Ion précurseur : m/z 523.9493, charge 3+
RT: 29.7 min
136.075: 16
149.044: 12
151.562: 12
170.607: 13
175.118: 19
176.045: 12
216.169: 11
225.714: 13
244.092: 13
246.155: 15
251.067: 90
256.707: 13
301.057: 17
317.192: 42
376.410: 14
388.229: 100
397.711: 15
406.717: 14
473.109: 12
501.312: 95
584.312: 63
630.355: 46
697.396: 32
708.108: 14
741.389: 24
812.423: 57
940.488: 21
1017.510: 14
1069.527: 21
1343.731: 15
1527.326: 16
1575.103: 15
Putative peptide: QRVAELDQELAAAR (99%)
Modified residues: none; Elemental formula: C65H112N22O23; Monoisotopic mass: 1568.8271 Da; Taxon: Mycolicibacterium smegmatis; Order not shown by the fragments: Q1-E5
What each peak is:
y1: 175.12
int DQ: 244.09
y2: 246.16
y3: 317.19
y4: 388.23
b7-H2O++: 397.71
b7++: 406.72
y5: 501.31
b5: 584.31
y6: 630.36
b6: 697.40
y7-NH3: 741.39
b7: 812.42
b8: 940.49
b9: 1069.53

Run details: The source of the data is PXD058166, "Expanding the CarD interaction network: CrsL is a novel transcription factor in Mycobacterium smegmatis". Sample source (organism): Mycolicibacterium smegmatis. The sample: material: cells; genotype: wild type (untagged); time: exponential phase (6 h); medium: Middlebrook 7H9 with 0.2% glycerol and 0.05% Tween 80; extract: anti-FLAG immunoprecipitation eluate. Protease for the digest: trypsin. Tandem mass spectra were obtained on Orbitrap Fusion Lumos by means of HCD fragmentation.